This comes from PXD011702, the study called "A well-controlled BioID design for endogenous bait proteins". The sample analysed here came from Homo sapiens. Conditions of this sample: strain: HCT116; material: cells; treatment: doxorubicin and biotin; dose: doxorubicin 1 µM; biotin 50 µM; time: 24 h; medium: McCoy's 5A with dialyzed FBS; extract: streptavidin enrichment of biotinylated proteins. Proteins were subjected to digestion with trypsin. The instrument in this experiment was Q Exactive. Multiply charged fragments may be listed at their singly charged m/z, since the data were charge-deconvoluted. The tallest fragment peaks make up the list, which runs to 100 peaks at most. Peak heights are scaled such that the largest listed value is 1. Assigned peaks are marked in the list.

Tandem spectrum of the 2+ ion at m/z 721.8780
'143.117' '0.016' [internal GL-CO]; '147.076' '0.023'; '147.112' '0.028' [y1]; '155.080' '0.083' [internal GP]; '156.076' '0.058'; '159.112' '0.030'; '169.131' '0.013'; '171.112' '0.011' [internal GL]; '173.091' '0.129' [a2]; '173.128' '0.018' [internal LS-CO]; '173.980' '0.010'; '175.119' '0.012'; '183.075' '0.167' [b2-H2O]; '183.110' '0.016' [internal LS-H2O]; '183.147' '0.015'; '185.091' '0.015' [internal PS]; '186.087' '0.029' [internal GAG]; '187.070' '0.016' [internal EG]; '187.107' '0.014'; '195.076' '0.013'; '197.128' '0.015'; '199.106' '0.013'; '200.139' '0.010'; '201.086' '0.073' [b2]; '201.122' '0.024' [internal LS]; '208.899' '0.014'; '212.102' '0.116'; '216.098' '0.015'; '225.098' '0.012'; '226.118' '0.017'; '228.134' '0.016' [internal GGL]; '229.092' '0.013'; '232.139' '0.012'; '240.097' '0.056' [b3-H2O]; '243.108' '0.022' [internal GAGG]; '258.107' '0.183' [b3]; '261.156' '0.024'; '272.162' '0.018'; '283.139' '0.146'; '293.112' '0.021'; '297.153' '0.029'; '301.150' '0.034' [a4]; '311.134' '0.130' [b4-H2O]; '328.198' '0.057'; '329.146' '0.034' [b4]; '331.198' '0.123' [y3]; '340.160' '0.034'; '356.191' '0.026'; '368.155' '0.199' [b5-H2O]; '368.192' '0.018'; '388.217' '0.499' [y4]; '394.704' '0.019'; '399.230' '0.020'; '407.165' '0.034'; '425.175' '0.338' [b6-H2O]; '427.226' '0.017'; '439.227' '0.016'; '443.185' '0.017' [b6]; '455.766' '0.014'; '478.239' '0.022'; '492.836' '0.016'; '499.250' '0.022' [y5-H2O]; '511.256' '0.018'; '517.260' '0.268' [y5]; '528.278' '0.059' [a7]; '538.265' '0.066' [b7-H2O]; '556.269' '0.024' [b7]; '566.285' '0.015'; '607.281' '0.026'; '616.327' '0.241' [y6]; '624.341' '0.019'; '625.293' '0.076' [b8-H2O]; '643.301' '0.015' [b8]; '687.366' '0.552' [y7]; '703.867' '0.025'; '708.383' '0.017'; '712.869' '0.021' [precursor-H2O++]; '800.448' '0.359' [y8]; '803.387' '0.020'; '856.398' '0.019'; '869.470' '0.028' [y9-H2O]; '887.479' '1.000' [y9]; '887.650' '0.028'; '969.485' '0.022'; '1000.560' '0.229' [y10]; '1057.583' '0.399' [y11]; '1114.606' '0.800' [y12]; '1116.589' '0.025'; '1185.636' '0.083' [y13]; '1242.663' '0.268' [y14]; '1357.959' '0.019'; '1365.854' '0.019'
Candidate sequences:
- EAGAGGLSIAVEGPSK (99%)
Error: +0.1 ppm | Explained intensity: 85% | Bond coverage: 13 of 15 | Residues the ladder does not order: E1-A2, P14-S15